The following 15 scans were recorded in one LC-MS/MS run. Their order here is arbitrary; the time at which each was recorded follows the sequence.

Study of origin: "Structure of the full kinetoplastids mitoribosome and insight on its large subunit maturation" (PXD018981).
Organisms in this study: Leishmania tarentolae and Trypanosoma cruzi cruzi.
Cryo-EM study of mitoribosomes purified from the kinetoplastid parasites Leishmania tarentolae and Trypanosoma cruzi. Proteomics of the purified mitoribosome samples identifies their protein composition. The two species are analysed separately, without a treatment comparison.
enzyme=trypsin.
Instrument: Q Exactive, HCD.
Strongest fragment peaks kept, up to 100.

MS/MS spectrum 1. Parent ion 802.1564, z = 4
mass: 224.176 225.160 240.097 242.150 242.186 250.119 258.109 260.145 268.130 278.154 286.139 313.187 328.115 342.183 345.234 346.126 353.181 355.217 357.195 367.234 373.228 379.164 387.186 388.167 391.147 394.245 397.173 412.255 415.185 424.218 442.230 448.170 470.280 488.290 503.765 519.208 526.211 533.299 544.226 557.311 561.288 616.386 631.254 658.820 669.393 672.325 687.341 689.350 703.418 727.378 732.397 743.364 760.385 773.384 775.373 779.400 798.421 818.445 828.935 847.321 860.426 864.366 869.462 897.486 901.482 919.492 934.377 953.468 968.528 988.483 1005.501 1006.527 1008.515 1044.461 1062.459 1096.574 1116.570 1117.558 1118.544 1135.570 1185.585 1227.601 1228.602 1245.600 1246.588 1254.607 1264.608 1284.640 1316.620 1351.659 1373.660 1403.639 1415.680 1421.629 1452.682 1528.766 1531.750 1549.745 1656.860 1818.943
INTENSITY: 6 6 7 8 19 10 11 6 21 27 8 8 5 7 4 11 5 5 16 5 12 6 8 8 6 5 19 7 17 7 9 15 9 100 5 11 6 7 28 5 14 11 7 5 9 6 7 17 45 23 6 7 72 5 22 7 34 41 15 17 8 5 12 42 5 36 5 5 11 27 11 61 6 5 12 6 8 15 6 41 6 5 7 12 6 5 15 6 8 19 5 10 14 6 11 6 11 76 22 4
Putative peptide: KIMGMQAPMKEQIAVPTSEESTDSKPLMK (0.99)
Peaks accounted for:
224.176	b(2)-H2O
225.160	b(2)-NH3
240.097	int. EQ-H2O
242.150	int. QI
242.186	b(2)
258.109	int. EQ
268.130	int. PTS-H2O
278.154	y(2)
286.139	int. PTS
313.187	int. QIA
328.115	int. SEE-H2O
342.183	int. PLM
345.234	a(3)
346.126	int. SEE
355.217	b(3)-H2O
357.195	int. PMK
373.228	b(3)
388.167	int. GMQA
391.147	int. STDS
412.255	int. QIAV
415.185	int. PTSE
442.230	int. EQIA
448.170	int. MGMQ
470.280	y(4)-H2O
488.290	y(4)
503.765	y(9)++
544.226	int. PTSEE
561.288	b(5)
616.386	y(5)
631.254	int. PTSEES
672.325	b(6)-NH3
687.341	b(12)++
689.350	b(6)
703.418	y(6)
727.378	int. PMKEQI
743.364	b(7)-NH3
760.385	b(7)
775.373	y(14)++
779.400	b(14)++
818.445	y(7)
828.935	b(15)++
860.426	y(16)++
901.482	y(8)-H2O
919.492	y(8)
988.483	b(9)
1006.527	y(9)
1116.570	b(10)
1117.558	y(10)-H2O
1118.544	y(10)-NH3
1135.570	y(10)
1185.585	b(22)-H2O++
1227.601	b(11)-H2O
1228.602	b(11)-NH3
1246.588	y(11)-H2O
1264.608	y(11)
1373.660	b(12)
1452.682	y(13)
1549.745	y(14)
1656.860	b(15)
RT: 94.2 min

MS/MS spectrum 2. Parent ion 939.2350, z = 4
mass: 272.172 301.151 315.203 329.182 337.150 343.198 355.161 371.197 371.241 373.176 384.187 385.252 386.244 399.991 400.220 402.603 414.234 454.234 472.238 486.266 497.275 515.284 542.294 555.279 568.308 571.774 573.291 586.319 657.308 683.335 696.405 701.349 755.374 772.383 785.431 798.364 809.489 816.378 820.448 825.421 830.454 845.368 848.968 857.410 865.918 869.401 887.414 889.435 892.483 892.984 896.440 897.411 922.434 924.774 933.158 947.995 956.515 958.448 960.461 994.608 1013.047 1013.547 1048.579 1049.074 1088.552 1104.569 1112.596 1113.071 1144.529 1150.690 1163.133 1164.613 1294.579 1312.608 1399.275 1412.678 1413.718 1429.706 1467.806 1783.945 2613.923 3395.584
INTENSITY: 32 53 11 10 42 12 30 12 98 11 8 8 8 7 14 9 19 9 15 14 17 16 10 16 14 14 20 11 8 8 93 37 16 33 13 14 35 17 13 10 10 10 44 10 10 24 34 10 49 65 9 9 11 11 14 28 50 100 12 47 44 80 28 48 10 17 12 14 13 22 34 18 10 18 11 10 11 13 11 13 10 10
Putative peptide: LTGAATADDAAPSSTVTQALQSGATSTEGVGKLPLDVPR (0.99)
Peaks accounted for:
272.172	y(2)
301.151	int. TQA
315.203	a(4)
329.182	int. VTQ
343.198	b(4)
355.161	int. DAAP
371.241	y(3)
386.244	a(5)
400.220	int. VTQA
414.234	b(5)
472.238	int. PSSTV
486.266	y(4)
497.275	b(6)-H2O
515.284	b(6)
568.308	b(7)-H2O
573.291	int. PSSTVT
586.319	b(7)
683.335	b(8)-H2O
696.405	y(6)
701.349	b(8)
798.364	b(9)-H2O
809.489	y(7)
816.378	b(9)
820.448	y(16)++
848.968	y(17)++
869.401	b(10)-H2O
887.414	b(10)
892.483	y(18)++
892.984	y(18)++ isotope
947.995	y(19)-NH3++
956.515	y(19)++
958.448	b(11)
994.608	y(9)
1013.047	y(20)++
1013.547	y(20)++ isotope
1048.579	y(21)++
1049.074	y(21)++ isotope
1112.596	y(22)++
1150.690	y(11)
1163.133	y(23)++
1312.608	b(15)-H2O
1429.706	b(16)
1467.806	y(14)
1783.945	y(18)
RT: 130.0 min

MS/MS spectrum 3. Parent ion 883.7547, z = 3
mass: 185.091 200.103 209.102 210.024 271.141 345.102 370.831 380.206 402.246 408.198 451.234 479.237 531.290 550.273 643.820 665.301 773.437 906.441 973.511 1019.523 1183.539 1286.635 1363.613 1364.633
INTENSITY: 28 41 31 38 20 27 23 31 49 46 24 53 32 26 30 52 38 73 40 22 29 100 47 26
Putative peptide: AQAHAADLQLNDDPSEAENKEQVR (0.99)
Peaks accounted for:
185.091	int. PS
200.103	b(2)
209.102	int. AH
271.141	b(3)
345.102	int. NDD
380.206	a(4)
402.246	y(3)
408.198	b(4)
479.237	b(5)
531.290	y(4)
550.273	b(6)
643.820	y(11)++
665.301	b(7)
773.437	y(6)
906.441	b(9)
973.511	y(8)
1019.523	b(10)
1286.635	y(11)
1363.613	b(13)
RT: 66.0 min

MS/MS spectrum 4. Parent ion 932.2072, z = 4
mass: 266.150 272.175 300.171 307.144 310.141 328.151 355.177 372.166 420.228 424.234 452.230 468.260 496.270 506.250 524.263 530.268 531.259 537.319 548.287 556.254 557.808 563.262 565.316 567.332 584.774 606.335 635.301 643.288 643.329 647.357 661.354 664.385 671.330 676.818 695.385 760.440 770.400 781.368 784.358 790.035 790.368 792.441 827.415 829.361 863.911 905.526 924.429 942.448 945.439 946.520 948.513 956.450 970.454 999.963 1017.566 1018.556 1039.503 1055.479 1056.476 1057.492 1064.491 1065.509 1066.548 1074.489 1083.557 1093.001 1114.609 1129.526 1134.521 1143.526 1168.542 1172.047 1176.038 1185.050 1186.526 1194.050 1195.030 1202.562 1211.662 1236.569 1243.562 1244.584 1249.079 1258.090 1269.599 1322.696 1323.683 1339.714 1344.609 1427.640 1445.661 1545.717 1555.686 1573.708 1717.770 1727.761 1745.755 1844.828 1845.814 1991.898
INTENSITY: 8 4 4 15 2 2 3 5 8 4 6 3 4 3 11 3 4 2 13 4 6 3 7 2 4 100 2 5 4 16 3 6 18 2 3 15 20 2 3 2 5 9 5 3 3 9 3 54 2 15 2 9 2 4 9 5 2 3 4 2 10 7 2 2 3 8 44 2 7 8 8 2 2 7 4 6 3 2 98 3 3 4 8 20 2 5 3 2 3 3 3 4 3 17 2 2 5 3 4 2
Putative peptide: LWSHFVGDPETTAERGQSEGTTQPPAWLVQLC(cam)K (0.99)
Peaks accounted for:
266.150	int. PPA
272.175	a(2)
300.171	b(2)
307.144	y(2)
310.141	int. PET-H2O
328.151	int. PET
355.177	int. PAW
372.166	int. SHF
420.228	y(3)
452.230	int. PPAW
468.260	int. PAWL
496.270	a(4)
506.250	b(4)-H2O
524.263	b(4)
531.259	y(4)-NH3
548.287	y(4)
557.808	y(9)++
565.316	int. PPAWL
567.332	int. PAWLV
584.774	b(10)++
606.335	y(10)++
635.301	b(11)++
647.357	y(5)
664.385	int. PPAWLV
671.330	b(5)
676.818	b(12)-H2O++
695.385	int. PAWLVQ
760.440	y(6)
770.400	b(6)
827.415	b(7)
863.911	b(15)++
924.429	b(8)-H2O
942.448	b(8)
946.520	y(7)
956.450	b(17)++
999.963	b(18)++
1039.503	b(9)
1055.479	b(19)-H2O++
1064.491	b(19)++
1093.001	b(20)++
1114.609	y(9)
1134.521	b(21)-H2O++
1143.526	b(21)++
1168.542	b(10)
1185.050	b(22)-H2O++
1194.050	b(22)++
1211.662	y(10)
1249.079	b(23)-H2O++
1258.090	b(23)++
1269.599	b(11)
1322.696	y(11)-NH3
1339.714	y(11)
RT: 131.5 min

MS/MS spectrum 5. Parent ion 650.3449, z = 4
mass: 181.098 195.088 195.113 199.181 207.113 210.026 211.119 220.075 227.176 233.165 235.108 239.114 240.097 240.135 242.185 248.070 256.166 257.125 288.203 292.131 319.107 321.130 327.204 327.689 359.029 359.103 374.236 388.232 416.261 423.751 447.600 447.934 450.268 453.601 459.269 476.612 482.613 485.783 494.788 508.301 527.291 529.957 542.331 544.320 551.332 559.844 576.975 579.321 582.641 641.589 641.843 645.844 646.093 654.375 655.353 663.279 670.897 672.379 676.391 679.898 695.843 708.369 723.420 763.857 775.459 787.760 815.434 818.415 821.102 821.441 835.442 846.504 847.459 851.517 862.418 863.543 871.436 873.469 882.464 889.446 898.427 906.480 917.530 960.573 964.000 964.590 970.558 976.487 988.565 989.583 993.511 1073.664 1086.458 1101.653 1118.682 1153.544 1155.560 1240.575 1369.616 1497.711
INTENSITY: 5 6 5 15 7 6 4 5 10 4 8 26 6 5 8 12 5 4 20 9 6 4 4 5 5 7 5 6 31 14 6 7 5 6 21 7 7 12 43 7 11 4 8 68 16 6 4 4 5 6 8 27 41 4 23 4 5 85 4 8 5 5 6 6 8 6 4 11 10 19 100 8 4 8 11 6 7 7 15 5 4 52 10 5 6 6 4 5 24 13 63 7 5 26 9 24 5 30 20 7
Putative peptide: HTLRPAVAAALKESC(cam)SAYQQQLR (0.99)
Peaks accounted for:
207.113	int. AY-CO
211.119	a(2)
220.075	int. SC(cam)-CO
235.108	int. AY
239.114	b(2)
242.185	int. LK
248.070	int. SC(cam)
256.166	int. AAL
257.125	int. QQ
288.203	y(2)
292.131	int. YQ
319.107	int. C(cam)SA
327.204	int. AAAL
388.232	b(7)++
416.261	y(3)
423.751	b(8)++
450.268	b(9)-H2O++
453.601	b(13)+++
459.269	b(9)++
482.613	b(14)+++
485.783	b(10)-H2O++
494.788	b(10)++
508.301	b(4)
527.291	y(4)-NH3
544.320	y(4)
551.332	b(11)++
645.844	p-H2O++++
646.093	p-NH3++++
655.353	y(5)-NH3
670.897	b(13)-H2O++
672.379	y(5)
676.391	b(6)
679.898	b(13)++
723.420	b(14)++
775.459	b(7)
818.415	y(6)-NH3
821.102	y(22)+++
821.441	y(22)+++ isotope
835.442	y(6)
882.464	b(17)++
889.446	y(7)-NH3
906.480	y(7)
917.530	b(9)
960.573	a(10)
964.000	b(18)++
970.558	b(10)-H2O
976.487	y(8)-NH3
988.565	b(10)
993.511	y(8)
1073.664	a(11)
1101.653	b(11)
1153.544	y(9)
1240.575	y(10)
1369.616	y(11)
1497.711	y(12)
RT: 104.4 min

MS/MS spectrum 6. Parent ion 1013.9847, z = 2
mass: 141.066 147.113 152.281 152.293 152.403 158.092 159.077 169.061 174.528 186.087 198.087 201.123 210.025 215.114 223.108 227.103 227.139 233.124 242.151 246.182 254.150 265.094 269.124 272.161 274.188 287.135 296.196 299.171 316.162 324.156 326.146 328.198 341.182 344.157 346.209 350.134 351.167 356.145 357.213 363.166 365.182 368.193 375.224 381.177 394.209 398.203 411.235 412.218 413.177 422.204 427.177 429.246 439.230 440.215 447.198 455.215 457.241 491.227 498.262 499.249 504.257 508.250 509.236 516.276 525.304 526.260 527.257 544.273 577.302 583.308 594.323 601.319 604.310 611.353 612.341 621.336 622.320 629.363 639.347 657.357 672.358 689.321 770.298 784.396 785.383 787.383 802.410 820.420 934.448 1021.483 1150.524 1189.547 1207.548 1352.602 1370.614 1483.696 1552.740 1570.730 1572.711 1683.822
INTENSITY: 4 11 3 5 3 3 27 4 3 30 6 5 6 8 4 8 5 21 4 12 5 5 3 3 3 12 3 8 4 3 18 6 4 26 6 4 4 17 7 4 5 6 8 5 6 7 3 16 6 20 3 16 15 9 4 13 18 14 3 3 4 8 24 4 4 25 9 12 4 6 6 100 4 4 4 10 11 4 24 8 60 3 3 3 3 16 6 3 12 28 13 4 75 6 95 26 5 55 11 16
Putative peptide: GTGQLSIYGESFDAPEEVK (0.99)
Peaks accounted for:
141.066	b(2)-H2O
147.113	y(1)
158.092	int. GQ-CO
159.077	b(2)
186.087	int. GQ
198.087	b(3)-H2O
201.123	int. LS
227.103	int. PE
242.151	int. QL
246.182	y(2)
269.124	int. TGQ-H2O
287.135	int. TGQ
299.171	int. GQL
316.162	a(4)
326.146	b(4)-H2O
344.157	b(4)
350.134	int. YGE
356.145	int. PEE
357.213	y(3)-H2O
375.224	y(3)
429.246	a(5)
439.230	b(5)-H2O
440.215	b(5)-NH3
455.215	int. PEEV
457.241	b(5)
516.276	a(6)
526.260	b(6)-H2O
544.273	b(6)
583.308	y(5)-H2O
601.319	y(5)
629.363	a(7)
639.347	b(7)-H2O
657.357	b(7)
672.358	y(6)
787.383	y(7)
802.410	b(8)-H2O
820.420	b(8)
934.448	y(8)
1021.483	y(9)
1150.524	y(10)
1189.547	y(11)-H2O
1207.548	y(11)
1352.602	y(12)-H2O
1370.614	y(12)
1483.696	y(13)
1570.730	y(14)
1683.822	y(15)
RT: 118.3 min

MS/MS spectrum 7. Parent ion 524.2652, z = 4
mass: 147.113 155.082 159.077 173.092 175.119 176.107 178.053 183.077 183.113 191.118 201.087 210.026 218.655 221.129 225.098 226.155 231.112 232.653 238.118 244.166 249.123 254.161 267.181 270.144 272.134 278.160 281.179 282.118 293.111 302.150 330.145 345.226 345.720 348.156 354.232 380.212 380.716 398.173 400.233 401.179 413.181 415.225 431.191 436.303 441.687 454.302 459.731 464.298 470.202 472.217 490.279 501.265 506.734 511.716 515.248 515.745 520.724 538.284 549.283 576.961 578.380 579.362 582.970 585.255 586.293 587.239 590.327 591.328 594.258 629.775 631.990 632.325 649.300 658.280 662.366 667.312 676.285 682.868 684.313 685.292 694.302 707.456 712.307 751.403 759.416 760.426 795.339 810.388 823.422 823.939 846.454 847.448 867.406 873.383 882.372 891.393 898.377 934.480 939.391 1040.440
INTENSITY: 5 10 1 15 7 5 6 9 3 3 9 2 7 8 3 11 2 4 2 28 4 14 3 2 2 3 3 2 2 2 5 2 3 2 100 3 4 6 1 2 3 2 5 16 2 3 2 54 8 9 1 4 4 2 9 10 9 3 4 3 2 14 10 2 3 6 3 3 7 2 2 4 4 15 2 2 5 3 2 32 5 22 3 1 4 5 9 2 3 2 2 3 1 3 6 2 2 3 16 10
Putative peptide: EAFTGSHADAERDPRPIPK (0.99)
Peaks accounted for:
147.113	y(1)
159.077	int. TG
173.092	a(2)
183.077	b(2)-H2O
201.087	b(2)
221.129	int. FT-CO
225.098	int. SH
226.155	y(2)-H2O
231.112	int. FT-H2O
244.166	y(2)
249.123	int. FT
254.161	int. PR
272.134	int. RD
282.118	int. GSH
330.145	b(3)-H2O
345.720	y(6)-NH3++
348.156	b(3)
354.232	y(6)++
401.179	b(8)++
431.191	b(4)-H2O
454.302	y(4)
464.298	int. PRPI
472.217	int. DAER
501.265	y(13)+++
549.283	y(15)+++
582.970	y(16)+++
631.990	y(17)+++
632.325	y(17)+++ isotope
682.868	y(12)++
685.292	b(13)-H2O++
694.302	b(13)++
707.456	y(6)
712.307	b(7)-H2O
751.403	y(13)++
823.422	y(15)++
898.377	b(9)-H2O
RT: 50.0 min

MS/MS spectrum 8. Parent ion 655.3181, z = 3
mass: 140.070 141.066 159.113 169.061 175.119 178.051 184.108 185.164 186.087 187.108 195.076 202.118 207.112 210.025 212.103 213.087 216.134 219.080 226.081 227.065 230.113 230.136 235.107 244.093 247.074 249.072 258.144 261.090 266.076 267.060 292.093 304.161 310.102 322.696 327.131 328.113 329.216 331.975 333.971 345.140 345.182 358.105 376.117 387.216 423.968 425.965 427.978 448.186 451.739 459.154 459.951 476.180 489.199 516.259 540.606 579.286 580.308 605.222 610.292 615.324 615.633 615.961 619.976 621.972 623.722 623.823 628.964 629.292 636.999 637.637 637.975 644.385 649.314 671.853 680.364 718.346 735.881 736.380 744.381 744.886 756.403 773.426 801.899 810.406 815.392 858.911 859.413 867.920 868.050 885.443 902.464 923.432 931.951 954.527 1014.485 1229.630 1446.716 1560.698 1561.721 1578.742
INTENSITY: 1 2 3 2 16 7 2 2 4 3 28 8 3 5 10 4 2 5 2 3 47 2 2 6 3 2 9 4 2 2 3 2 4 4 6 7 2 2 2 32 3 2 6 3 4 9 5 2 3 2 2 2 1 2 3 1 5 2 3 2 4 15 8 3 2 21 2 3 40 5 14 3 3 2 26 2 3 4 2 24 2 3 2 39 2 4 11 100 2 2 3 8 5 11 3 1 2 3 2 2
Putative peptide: TQDMELSKEEEALRER (0.99)
Peaks accounted for:
175.119	y(1)
202.118	a(2)
212.103	b(2)-H2O
213.087	b(2)-NH3
216.134	int. SK
219.080	int. DM-CO
230.113	b(2)
244.093	int. QD
247.074	int. DM
258.144	int. KE
261.090	int. ME
304.161	y(2)
322.696	y(5)++
327.131	b(3)-H2O
328.113	b(3)-NH3
329.216	int. LSK
345.140	b(3)
358.105	int. DME-H2O
376.117	int. DME
387.216	y(6)++
448.186	a(4)
451.739	y(7)++
459.154	b(4)-NH3
476.180	b(4)
489.199	int. DMEL
516.259	y(8)++
540.606	y(13)+++
580.308	y(9)++
605.222	b(5)
623.823	y(10)++
644.385	y(5)
649.314	p-H2O+++
671.853	y(11)-NH3++
680.364	y(11)++
735.881	y(12)-H2O++
736.380	y(12)-NH3++
744.886	y(12)++
756.403	y(6)-NH3
773.426	y(6)
801.899	y(13)-NH3++
810.406	y(13)++
858.911	y(14)-H2O++
859.413	y(14)-NH3++
867.920	y(14)++
885.443	y(7)-NH3
902.464	y(7)
923.432	y(15)-NH3++
931.951	y(15)++
1014.485	y(8)-NH3
RT: 77.4 min

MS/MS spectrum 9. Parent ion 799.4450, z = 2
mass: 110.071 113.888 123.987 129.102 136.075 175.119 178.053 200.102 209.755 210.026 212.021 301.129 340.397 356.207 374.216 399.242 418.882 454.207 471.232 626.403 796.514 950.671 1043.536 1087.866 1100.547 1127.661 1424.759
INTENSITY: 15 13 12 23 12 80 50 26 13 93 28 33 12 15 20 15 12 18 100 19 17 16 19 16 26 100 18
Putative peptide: AQRDPAYAVAGPLLR (0.99)
Peaks accounted for:
136.075	imm Y
175.119	y(1)
200.102	b(2)
356.207	b(3)
454.207	b(4)-NH3
471.232	b(4)
626.403	y(6)
796.514	y(8)
1043.536	b(10)
1100.547	b(11)
1127.661	y(11)
RT: 91.5 min

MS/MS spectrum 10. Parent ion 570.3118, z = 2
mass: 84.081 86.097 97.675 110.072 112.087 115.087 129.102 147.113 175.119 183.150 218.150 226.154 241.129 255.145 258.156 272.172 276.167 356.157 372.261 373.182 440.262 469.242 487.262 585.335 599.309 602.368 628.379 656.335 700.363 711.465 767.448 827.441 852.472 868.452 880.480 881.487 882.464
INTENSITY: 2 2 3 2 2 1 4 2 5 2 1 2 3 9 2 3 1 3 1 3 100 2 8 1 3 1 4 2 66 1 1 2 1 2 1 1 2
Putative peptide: TRDLVDPAPR (0.99)
Peaks accounted for:
86.097	imm L/I
112.087	imm R-NH3
175.119	y(1)
241.129	b(2)-NH3
255.145	y(2)-NH3
258.156	b(2)
272.172	y(2)
356.157	b(3)-NH3
373.182	b(3)
440.262	y(4)
469.242	b(4)-NH3
585.335	b(5)
700.363	b(6)
767.448	y(7)
868.452	b(8)
882.464	y(8)
Likely co-fragmented peptide: SAFRHPLAPKDPSQR, 3+, precursor 569.64. Ions: y(4) 487.262, b(5) 599.309, y(7) 827.441, b(8) 880.480
RT: 43.9 min

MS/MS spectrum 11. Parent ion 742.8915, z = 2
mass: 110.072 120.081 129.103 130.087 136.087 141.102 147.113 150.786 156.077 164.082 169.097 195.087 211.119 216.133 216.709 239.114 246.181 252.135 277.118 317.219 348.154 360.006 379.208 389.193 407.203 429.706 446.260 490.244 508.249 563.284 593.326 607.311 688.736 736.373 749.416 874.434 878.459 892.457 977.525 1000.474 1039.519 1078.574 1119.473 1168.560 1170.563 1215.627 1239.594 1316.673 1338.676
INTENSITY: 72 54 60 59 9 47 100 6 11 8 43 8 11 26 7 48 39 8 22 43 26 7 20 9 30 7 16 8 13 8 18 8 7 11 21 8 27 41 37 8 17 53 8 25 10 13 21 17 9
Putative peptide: APTHTVEGVFEAVK (0.99)
Peaks accounted for:
110.072	imm H
120.081	imm F
129.103	y(1)-H2O
130.087	y(1)-NH3
141.102	a(2)
147.113	y(1)
169.097	b(2)
211.119	int. TH-CO
239.114	int. TH
246.181	y(2)
252.135	b(3)-H2O
277.118	int. FE
317.219	y(3)
348.154	int. FEA
379.208	a(4)
389.193	b(4)-H2O
407.203	b(4)
446.260	y(4)
490.244	b(5)-H2O
508.249	b(5)
593.326	y(5)
607.311	b(6)
749.416	y(7)
874.434	b(9)-H2O
878.459	y(8)
892.457	b(9)
977.525	y(9)
1039.519	b(10)
1078.574	y(10)
1168.560	b(11)
1215.627	y(11)
1239.594	b(12)
1316.673	y(12)
1338.676	b(13)
RT: 86.4 min

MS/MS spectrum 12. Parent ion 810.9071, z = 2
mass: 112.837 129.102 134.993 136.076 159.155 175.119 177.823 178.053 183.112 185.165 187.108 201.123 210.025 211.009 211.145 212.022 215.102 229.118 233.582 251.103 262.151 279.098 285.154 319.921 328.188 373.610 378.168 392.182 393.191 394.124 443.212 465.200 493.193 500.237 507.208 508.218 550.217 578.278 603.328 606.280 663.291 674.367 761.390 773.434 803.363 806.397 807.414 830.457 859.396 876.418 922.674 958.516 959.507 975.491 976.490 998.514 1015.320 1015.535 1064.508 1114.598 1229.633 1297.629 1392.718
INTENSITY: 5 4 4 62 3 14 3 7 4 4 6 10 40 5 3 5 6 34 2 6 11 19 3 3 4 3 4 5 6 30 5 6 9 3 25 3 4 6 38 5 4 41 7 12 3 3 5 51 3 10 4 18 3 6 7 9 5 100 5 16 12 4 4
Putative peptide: IDYDVGQGVAPLMSR (0.99)
Peaks accounted for:
136.076	imm Y
175.119	y(1)
187.108	int. DV-CO
201.123	a(2)
211.145	int. PL
215.102	int. DV
229.118	b(2)
251.103	int. DY-CO
262.151	y(2)
279.098	int. DY
285.154	int. VGQ
378.168	int. YDV
392.182	b(3)
393.191	y(3)
394.124	int. DYD
493.193	int. DYDV
507.208	b(4)
578.278	a(5)
603.328	y(5)
606.280	b(5)
674.367	y(6)
773.434	y(7)
830.457	y(8)
958.516	y(9)
998.514	y(10)-NH3
1015.535	y(10)
1114.598	y(11)
1229.633	y(12)
RT: 114.6 min

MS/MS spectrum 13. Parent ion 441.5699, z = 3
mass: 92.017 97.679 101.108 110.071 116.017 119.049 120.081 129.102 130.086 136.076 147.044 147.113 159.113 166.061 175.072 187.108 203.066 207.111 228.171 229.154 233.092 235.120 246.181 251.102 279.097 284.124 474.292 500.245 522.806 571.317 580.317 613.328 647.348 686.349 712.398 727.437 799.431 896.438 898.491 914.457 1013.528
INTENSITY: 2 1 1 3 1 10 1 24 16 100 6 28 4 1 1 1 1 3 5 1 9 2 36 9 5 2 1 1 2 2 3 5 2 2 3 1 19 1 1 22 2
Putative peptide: YDSVIRDIDVK (0.99)
Peaks accounted for:
101.108	imm K
129.102	y(1)-H2O
130.086	y(1)-NH3
136.076	imm Y
147.113	y(1)
159.113	int. SV-CO
175.072	int. DS-CO
187.108	int. SV
203.066	int. DS
228.171	y(2)-H2O
229.154	y(2)-NH3
246.181	y(2)
251.102	a(2)
279.097	b(2)
474.292	y(4)
500.245	int. RDID
522.806	y(9)++
580.317	y(10)++
RT: 80.6 min

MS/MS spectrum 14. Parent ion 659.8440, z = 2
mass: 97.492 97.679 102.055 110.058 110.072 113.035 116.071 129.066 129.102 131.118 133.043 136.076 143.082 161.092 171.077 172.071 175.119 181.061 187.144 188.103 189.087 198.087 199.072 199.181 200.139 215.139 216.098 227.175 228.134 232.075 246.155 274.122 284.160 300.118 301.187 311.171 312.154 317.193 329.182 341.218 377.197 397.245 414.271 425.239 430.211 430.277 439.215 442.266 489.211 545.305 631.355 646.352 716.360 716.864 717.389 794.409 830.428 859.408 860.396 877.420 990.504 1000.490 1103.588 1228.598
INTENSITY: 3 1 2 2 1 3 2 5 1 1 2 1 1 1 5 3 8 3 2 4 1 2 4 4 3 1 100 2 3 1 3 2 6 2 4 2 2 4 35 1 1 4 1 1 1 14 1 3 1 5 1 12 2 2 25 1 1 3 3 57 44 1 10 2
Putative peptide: TNILC(cam)ATDLAAR (0.99)
Peaks accounted for:
133.043	imm C(cam)
143.082	int. AA
175.119	y(1)
188.103	a(2)
198.087	b(2)-H2O
199.072	b(2)-NH3
199.181	int. IL-CO
200.139	int. NI-CO
216.098	b(2)
227.175	int. IL
228.134	int. NI
232.075	int. C(cam)A
246.155	y(2)
274.122	int. LC(cam)
301.187	a(3)
311.171	b(3)-H2O
312.154	b(3)-NH3
317.193	y(3)
329.182	b(3)
341.218	int. NIL
414.271	a(4)
425.239	b(4)-NH3
430.211	y(8)-H2O++
430.277	y(4)
439.215	y(8)++
442.266	b(4)
545.305	y(5)
646.352	y(6)
717.389	y(7)
859.408	y(8)-H2O
860.396	y(8)-NH3
877.420	y(8)
990.504	y(9)
1103.588	y(10)
RT: 95.5 min

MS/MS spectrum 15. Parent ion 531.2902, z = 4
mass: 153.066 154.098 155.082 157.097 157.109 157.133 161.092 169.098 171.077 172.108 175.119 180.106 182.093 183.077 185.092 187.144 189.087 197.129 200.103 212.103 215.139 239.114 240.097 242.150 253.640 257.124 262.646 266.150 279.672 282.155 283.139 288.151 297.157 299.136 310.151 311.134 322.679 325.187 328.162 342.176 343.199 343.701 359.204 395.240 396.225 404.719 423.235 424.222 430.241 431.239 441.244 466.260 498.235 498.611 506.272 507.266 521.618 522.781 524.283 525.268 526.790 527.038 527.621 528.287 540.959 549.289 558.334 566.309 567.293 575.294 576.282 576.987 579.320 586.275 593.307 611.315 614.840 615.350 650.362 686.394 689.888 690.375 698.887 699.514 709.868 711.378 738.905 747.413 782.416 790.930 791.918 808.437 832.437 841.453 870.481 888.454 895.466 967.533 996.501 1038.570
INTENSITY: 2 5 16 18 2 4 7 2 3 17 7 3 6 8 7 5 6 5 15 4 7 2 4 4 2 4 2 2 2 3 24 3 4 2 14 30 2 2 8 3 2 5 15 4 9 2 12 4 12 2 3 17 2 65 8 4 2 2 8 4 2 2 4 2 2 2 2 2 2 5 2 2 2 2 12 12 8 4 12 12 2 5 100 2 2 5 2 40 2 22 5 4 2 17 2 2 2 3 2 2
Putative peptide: QAGAITSPPAALRSDAGKAPSR (0.99)
Peaks accounted for:
157.097	int. SP-CO
157.109	y(1)-H2O
161.092	int. TS-CO
169.098	int. PA
171.077	int. TS-H2O
172.108	a(2)
175.119	y(1)
180.106	y(3)++
182.093	b(2)-H2O
183.077	b(2)-NH3
185.092	int. SP
187.144	int. IT-CO
189.087	int. TS
197.129	int. IT-H2O
200.103	b(2)
215.139	int. IT
239.114	b(3)-H2O
240.097	b(3)-NH3
242.150	int. GAI
257.124	b(3)
266.150	int. PPA
279.672	y(5)++
310.151	b(4)-H2O
311.134	b(4)-NH3
328.162	b(4)
342.176	y(3)-NH3
343.199	int. GAIT
343.701	y(7)++
359.204	y(3)
423.235	b(5)-H2O
424.222	b(5)-NH3
430.241	y(4)
441.244	b(5)
466.260	y(14)+++
498.611	y(15)+++
522.781	y(10)++
524.283	b(6)-H2O
525.268	b(6)-NH3
526.790	p-H2O++++
527.038	p-NH3++++
527.621	y(16)+++
558.334	y(5)
579.320	y(11)++
611.315	b(7)-H2O
614.840	y(12)++
650.362	y(13)++
686.394	y(7)
689.888	y(14)-H2O++
690.375	y(14)-NH3++
698.887	y(14)++
709.868	b(15)-H2O++
738.905	y(15)-NH3++
747.413	y(15)++
782.416	y(16)-NH3++
790.930	y(16)++
841.453	y(17)++
888.454	y(9)
RT: 62.8 min